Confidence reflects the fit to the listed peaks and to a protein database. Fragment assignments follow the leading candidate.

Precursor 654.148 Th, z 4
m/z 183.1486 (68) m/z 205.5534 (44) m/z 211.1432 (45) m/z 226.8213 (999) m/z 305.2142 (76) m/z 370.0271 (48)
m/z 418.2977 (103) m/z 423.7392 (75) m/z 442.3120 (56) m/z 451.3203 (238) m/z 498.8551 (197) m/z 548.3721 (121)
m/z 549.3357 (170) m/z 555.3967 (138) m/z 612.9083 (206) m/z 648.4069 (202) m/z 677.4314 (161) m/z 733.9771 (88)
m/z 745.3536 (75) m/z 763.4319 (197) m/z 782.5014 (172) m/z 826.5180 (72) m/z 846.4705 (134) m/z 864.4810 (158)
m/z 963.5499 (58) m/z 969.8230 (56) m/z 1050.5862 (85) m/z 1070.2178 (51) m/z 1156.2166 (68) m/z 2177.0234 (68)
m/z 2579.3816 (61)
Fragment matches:
451.3203: y(1)
442.3120: y(2)++
498.8551: y(3)++
555.3967: y(4)++
612.9083: y(5)++
677.4314: y(6)++
733.9771: y(7)++
782.5014: y(8)++
418.2977: b(1)
549.3357: b(2)
648.4069: b(3)
763.4319: b(4)
864.4810: b(5)
963.5499: b(6)
1050.5862: b(7)
846.4705: b(5)-H2O
183.1486: int(PL-CO)
211.1432: int(PL)
305.2142: intact tag
Proposed peptide: [+304.2071]-IMVDTVSPLEDILK[+304.2071]K[+304.2071]
Estimated probability: 50%
Next best: [+304.2071]-IMVDTVSPLEDLLK[+304.2071]K[+304.2071], probability 50%
The sequence fits with Ile and with Leu.
Observed mass: 2612.563 Da

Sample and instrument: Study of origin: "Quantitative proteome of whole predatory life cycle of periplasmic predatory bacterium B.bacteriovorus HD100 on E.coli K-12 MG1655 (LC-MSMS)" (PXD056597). Biological source: Bdellovibrio bacteriovorus HD100. The sample: strain: HD100 and K-12 MG1655; material: cell pellet; genotype: wild type; medium: Ca/HEPES buffer. The digestion used trypsin. Tandem mass spectra were obtained on Orbitrap Fusion Lumos.